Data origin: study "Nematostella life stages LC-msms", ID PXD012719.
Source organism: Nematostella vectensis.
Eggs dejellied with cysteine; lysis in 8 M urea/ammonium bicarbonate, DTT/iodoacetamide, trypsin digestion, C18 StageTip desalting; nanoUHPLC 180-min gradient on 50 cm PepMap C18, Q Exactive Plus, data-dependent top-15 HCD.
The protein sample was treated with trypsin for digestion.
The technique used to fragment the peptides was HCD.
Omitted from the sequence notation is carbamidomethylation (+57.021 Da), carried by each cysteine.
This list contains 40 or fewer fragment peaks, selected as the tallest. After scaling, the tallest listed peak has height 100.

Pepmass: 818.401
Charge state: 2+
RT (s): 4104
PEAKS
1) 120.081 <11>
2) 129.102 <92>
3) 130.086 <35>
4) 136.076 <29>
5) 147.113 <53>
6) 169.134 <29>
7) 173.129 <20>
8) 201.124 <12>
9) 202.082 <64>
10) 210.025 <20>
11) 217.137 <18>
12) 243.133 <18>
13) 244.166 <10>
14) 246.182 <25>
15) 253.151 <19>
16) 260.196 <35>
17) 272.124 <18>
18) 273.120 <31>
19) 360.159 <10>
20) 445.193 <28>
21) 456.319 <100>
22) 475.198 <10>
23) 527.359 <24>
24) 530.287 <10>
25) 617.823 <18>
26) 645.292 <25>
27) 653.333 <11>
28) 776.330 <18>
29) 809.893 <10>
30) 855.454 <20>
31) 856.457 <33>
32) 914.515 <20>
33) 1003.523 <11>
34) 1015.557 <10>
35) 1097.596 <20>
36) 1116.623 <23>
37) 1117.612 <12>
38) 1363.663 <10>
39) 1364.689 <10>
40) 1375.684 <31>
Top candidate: SNASCTTNCLAPLVK (90%)
Modified residues: only the fixed ones | Molecular formula: C66H114N20O24S2 | Explained intensity: 50% | Backbone bonds with an ion: 9 of 14 | Organism: Nematostella vectensis | Precursor neutral mass: 1634.787 Da | Residues whose order the peaks leave open: S1-N2, S4-C5, N8-L10, P12-L13
What each peak is: 129.102 (y1-H2O), 130.086 (y1-NH3), 147.113 (y1), 202.082 (b2), 246.182 (y2), 273.120 (b3), 456.319 (y4), 527.359 (y5), 809.893 (p-NH3++), 914.515 (y8), 1015.557 (y9), 1116.623 (y10), 1363.663 (y12)